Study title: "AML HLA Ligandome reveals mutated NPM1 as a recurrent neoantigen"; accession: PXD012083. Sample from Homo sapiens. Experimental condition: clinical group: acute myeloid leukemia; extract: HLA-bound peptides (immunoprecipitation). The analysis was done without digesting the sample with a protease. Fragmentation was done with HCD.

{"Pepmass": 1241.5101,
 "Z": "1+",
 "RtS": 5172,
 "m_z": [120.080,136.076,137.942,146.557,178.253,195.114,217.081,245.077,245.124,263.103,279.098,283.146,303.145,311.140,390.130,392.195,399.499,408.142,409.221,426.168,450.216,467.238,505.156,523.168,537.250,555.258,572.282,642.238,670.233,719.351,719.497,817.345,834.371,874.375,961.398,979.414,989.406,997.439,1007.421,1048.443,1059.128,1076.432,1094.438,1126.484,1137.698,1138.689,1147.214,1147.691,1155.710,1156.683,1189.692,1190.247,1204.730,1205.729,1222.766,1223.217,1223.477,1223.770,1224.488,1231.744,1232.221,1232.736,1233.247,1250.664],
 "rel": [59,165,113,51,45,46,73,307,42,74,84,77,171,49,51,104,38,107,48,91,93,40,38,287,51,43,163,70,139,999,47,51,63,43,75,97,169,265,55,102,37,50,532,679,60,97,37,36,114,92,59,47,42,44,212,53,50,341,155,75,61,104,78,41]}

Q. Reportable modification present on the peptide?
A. The answer is no.

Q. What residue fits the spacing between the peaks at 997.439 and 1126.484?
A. The step is 129.045; glutamate (E) has residue mass 129.043 and matches it.

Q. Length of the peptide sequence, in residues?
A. 9 residues.

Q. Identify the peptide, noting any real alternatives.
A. DEYDFYRSF
Match confidence: 99%

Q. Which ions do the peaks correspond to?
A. 409.221 y3, 572.282 y4, 719.351 y5, 834.371 y6, 997.439 y7, 1126.484 y8, 245.077 b2, 408.142 b3, 523.168 b4, 670.233 b5, 989.406 b7, 1076.432 b8, 555.258 y4-NH3, 817.345 y6-NH3, 505.156 b4-H2O, 217.081 a2, 642.238 a5, 1048.443 a8, 1224.488 precursor-NH3, 263.103 internal DF, 279.098 internal YD, 283.146 internal FY-CO, 311.140 internal FY, 426.168 internal YDF, 467.238 internal FYR, 120.080 imm(F), 136.076 imm(Y)

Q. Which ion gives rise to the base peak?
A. The signal at m/z 719.351 corresponds to y5, namely the last 5 residues (FYRSF), charge 1+.

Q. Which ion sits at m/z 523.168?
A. m/z 523.168 is due to b4, that is, the first 4 residues (DEYD), charge 1+.